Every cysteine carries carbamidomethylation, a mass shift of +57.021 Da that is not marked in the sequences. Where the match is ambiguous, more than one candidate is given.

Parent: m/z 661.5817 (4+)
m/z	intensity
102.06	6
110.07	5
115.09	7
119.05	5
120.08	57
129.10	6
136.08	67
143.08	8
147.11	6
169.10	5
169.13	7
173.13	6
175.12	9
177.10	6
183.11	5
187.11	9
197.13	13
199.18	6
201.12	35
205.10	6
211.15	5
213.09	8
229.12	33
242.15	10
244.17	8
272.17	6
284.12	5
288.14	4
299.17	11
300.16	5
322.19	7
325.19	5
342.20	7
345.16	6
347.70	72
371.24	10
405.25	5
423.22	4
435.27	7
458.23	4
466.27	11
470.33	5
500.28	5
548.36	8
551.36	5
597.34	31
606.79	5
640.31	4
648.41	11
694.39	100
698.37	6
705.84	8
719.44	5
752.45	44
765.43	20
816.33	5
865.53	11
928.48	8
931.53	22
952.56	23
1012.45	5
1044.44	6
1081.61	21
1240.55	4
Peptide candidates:
- VELN[+0.9840]DGHFMPVLGFGTYAPPEVPR (almost certain)
Mods: deamidation on N4
Precursor error: +5.2 ppm
Matched intensity: 62%
Bond coverage: 12 of 23
Residues whose order the peaks leave open: V1-E2, N4-M9, P10-G13, F14-T16
Ions assigned: 694.39 y6, 347.70 y6²⁺, 136.08 Imm-Y, 120.08 Imm-F, 201.12 a2, 229.12 b2, 597.34 y5, 765.43 y7, 197.13 PV internal, 299.17 y5²⁺, 371.24 y3, 175.12 y1, 705.84 b13²⁺, 928.48 y8, 169.13 PV-CO internal, 342.20 b3, 102.06 Imm-E, 205.10 GF internal, 1044.44 b9, 177.10 GF-CO internal, 272.17 y2, 169.10 AP internal, 500.28 y4, 110.07 Imm-H, 423.22 PPEV internal

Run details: This sample is of Homo sapiens origin. Sample details: method: Q Exactive, LC-MS/MS. For digestion, trypsin was used. The fragmentation method was HCD.